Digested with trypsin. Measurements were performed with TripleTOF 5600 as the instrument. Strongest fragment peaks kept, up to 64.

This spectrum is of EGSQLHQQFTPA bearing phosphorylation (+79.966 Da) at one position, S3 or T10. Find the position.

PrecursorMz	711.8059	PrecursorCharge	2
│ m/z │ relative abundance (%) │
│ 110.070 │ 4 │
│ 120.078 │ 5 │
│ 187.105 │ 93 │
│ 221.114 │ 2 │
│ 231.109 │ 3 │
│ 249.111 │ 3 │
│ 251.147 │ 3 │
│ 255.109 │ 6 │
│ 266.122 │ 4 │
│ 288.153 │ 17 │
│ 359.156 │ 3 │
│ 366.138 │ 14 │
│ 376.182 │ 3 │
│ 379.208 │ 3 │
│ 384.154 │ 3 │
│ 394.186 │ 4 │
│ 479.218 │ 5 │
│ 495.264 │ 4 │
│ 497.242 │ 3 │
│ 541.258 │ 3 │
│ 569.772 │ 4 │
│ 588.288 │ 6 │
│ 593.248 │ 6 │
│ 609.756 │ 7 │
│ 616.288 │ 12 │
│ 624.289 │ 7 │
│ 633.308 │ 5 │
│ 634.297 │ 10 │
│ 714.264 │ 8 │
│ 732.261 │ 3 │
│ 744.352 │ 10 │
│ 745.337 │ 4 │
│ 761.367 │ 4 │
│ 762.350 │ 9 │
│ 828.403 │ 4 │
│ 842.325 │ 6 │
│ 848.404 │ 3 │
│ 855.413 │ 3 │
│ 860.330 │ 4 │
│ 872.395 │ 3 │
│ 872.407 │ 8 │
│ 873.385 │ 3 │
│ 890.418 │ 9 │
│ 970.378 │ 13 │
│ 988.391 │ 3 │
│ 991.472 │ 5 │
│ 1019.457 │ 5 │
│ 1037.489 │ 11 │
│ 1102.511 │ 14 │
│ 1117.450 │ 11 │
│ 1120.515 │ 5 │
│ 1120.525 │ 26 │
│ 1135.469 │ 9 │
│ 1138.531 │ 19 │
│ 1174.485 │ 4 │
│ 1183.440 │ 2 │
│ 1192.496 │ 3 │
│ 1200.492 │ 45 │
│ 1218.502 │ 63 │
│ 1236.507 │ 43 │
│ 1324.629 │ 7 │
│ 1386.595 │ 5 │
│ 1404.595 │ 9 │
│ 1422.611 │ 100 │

Compatible with y3 at 288.153, y7 at 828.403 and b9 at 1135.469: S3. Not compatible: T10. The modification resides on S3; written in full, EGS[+79.9663]QLHQQFTPA.

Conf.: 0.99
Peaks accounted for: {"imm H": 110.070, "imm F": 120.078, "y2": 187.105, "y3": 288.153, "internal QLH": 379.208, "b4-H3PO4": 384.154, "internal HQQ": 394.186, "b5-H3PO4": 497.242, "b10-H3PO4++": 569.772, "b10-H2O++": 609.756, "b6-H3PO4": 634.297, "b6-H2O": 714.264, "b6": 732.261, "b7-H3PO4": 762.350, "y7": 828.403, "b7-H2O": 842.325, "b7": 860.330, "b8-H3PO4": 890.418, "b8-H2O": 970.378, "b8": 988.391, "b9-H3PO4": 1037.489, "b9-H2O": 1117.450, "b9": 1135.469, "b10-H3PO4": 1138.531, "b10-H2O": 1218.502, "b10": 1236.507, "parent": 1422.611}